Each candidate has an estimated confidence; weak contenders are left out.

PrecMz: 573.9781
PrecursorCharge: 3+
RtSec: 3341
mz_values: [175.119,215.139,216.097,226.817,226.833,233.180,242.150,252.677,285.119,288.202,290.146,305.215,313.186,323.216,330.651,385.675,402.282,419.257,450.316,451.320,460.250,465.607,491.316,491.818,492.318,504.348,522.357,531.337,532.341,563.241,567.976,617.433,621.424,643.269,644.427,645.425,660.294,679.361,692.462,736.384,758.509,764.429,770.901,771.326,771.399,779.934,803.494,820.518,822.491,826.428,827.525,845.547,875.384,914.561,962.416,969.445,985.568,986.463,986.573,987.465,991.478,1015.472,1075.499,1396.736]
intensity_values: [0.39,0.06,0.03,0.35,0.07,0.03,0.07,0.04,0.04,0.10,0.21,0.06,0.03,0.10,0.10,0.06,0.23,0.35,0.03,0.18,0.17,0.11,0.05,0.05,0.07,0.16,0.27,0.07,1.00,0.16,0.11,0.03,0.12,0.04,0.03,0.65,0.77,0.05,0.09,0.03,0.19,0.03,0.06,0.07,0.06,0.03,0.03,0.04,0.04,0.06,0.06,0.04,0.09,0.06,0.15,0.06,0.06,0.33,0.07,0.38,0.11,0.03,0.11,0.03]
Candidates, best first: {"[TMTpro]-NIILSSQPGTDDR": "99%"}
Mods: a TMTpro tag on the N-terminus | Elemental formula: C66[13C]7H123N19[15N]2O26 | Intensity explained: 56% | Neutral mass: 1718.912 Da | Order taken from the database: S6-Q7, G9-D11
Marked peaks: y1 = 175.119; y2 = 290.146; y5 = 563.241; y6 = 660.294; y6 2+ = 330.651; y8 = 875.384; y9 = 962.416; y10 = 1075.499; b1 = 419.257; b2 = 532.341; b3 = 645.425; b4 = 758.509; b5 = 845.547; y6-NH3 = 643.269; y7-NH3 = 771.326; y7-H2O 2+ = 385.675; b5-H2O = 827.525; b6-H2O = 914.561; a2 = 504.348; a3 = 617.433; precursor-H2O 3+ = 567.976; SQ internal = 216.097; cleaved tag = 305.215

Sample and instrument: Digested with trypsin. Which instrument? Orbitrap Fusion Lumos.